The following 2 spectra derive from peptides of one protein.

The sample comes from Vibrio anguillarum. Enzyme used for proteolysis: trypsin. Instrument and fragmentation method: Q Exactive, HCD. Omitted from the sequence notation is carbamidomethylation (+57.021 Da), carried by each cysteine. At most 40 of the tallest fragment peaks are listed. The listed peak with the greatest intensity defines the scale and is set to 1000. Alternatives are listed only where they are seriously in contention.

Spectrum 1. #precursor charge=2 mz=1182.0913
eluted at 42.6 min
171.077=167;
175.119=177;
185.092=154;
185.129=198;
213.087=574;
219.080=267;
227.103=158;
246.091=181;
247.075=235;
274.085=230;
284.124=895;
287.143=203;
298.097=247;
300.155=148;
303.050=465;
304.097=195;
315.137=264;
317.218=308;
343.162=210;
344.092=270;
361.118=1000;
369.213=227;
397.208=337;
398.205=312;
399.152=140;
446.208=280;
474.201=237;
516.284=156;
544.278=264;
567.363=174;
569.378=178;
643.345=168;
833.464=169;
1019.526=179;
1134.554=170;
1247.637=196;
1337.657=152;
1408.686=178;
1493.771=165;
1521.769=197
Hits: {"DMGGLPDALFVIDADHEHIAVK": "almost certain"}
Annotated peaks: 317.22: y3 +AVK | 567.36: y5 +HI | 833.46: y7 +HE | 1019.53: y9 +AD | 1134.55: y10 +D | 1247.64: y11 +I | 1493.77: y13 +FV | 247.08: b2 +DM | 304.10: b3 +G | 361.12: b4 +G | 474.20: b5 +L | 219.08: a2 | 446.21: a5 | 246.09: int(MGG) | 284.12: int(PDA) | 300.16: int(DAL) | 397.21: int(LPDA) | 544.28: int(PDALF) | 643.35: int(PDALFV)

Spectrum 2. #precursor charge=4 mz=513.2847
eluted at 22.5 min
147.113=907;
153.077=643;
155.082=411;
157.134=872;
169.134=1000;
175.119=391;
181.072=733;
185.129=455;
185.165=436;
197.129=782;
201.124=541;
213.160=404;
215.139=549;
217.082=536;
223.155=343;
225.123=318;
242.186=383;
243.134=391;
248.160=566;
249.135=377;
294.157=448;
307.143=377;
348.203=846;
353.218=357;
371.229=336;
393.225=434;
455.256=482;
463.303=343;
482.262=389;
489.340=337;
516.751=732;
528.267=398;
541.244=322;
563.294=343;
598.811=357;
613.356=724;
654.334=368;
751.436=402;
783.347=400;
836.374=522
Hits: {"LKELEIQATDGTFDKLTK": "almost certain"}
Annotated peaks: 147.11: y1 +K | 248.16: y2 +T | 489.34: y4 +KL | 751.44: y6 +FD | 455.26: y8++ +GT | 563.29: y10++ +TD | 598.81: y11++ +A | 242.19: b2 +LK | 371.23: b3 +E | 613.36: b5 +LE | 654.33: y12-NH3++ | 353.22: b3-H2O

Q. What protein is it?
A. Small ribosomal subunit protein uS2 (rpsB, A0A289GDV8).

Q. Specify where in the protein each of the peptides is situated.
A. LKELEIQATDGTFDKLTK (114-131), DMGGLPDALFVIDADHEHIAVK (153-174).

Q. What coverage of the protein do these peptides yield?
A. Together they cover 40 out of 243 residues (16%).